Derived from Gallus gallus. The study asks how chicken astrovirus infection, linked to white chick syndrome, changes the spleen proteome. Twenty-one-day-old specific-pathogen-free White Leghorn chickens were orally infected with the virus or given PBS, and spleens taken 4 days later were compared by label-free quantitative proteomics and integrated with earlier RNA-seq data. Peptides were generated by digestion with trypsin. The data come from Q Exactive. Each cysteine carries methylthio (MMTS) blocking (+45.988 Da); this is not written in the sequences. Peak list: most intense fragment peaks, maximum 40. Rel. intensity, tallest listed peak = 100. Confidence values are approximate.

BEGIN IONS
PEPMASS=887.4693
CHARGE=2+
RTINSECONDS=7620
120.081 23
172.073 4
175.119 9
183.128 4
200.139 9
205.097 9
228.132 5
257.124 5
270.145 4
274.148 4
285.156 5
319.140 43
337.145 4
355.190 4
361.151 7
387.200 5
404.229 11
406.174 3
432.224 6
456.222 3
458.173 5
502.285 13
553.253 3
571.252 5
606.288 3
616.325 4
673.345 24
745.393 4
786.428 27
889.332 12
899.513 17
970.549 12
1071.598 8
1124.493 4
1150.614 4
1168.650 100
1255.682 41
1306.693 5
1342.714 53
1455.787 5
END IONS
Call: FGNLSSPTAILGNPMVR
Match confidence: 0.99
Modified residues: none; Formula: C78H128N22O23S; Share of listed intensity explained: 84%; Backbone bonds with an ion: 13 of 16; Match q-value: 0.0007; Order not shown by the fragments: F1-G2, P14-V16
Peaks accounted for:
  175.119 y(1)
  502.285 y(4)
  616.325 y(5)
  673.345 y(6)
  786.428 y(7)
  899.513 y(8)
  970.549 y(9)
  1071.598 y(10)
  1168.650 y(11)
  1255.682 y(12)
  1342.714 y(13)
  1455.787 y(14)
  205.097 b(2)
  319.140 b(3)
  432.224 b(4)
  606.288 b(6)
  404.229 a(4)
  172.073 internal GN
  200.139 internal NL-CO
  228.132 internal NL
  270.145 internal PTA
  285.156 internal GNL
  120.081 Imm-F